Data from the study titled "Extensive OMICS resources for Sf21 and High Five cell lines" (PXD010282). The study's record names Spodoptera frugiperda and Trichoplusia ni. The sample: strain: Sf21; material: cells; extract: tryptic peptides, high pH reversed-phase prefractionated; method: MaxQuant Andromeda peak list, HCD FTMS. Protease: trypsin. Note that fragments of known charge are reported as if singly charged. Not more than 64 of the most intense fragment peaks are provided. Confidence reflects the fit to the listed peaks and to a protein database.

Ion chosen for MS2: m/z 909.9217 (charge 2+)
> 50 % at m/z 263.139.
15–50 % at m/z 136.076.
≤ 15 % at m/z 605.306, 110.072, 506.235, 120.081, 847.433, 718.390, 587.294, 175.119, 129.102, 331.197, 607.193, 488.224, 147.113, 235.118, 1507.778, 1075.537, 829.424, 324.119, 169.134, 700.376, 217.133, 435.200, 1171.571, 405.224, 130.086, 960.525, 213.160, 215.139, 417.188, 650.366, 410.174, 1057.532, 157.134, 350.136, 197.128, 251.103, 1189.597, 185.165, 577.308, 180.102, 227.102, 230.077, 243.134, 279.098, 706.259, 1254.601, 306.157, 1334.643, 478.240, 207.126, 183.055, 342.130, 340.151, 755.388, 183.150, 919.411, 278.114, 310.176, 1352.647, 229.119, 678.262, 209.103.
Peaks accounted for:
263.139,y2
136.076,imm(Y)
605.306,b6
110.072,imm(H)
506.235,b5
120.081,imm(F)
847.433,b8
718.390,b7
587.294,b6-H2O
488.224,b5-H2O
235.118,int. PH
1075.537,b10
829.424,b8-H2O
700.376,b7-H2O
435.200,b4
1171.571,b11-H2O
405.224,int. PHAV
960.525,b9
213.160,int. VI
215.139,int. IE-CO
417.188,b4-H2O
410.174,y3
1057.532,b10-H2O
1189.597,b11
185.165,int. VI-CO
577.308,a6
230.077,int. DN
243.134,int. IE
306.157,int. APH
1334.643,b12-H2O
478.240,a5
207.126,int. PH-CO
278.114,int. NY
1352.647,b12
229.119,int. LD
209.103,int. HA
Possible peptides:
1) EAPHAVIELDNYGM(ox)PF - 0.99
Modified residues: oxidation on M14
Share of listed intensity explained: 74%
Bond coverage: 11 of 15
Observed mass: 1817.829 Da
Termini: one end was not made by the enzyme
Order taken from the database: E1-H4, P15-F16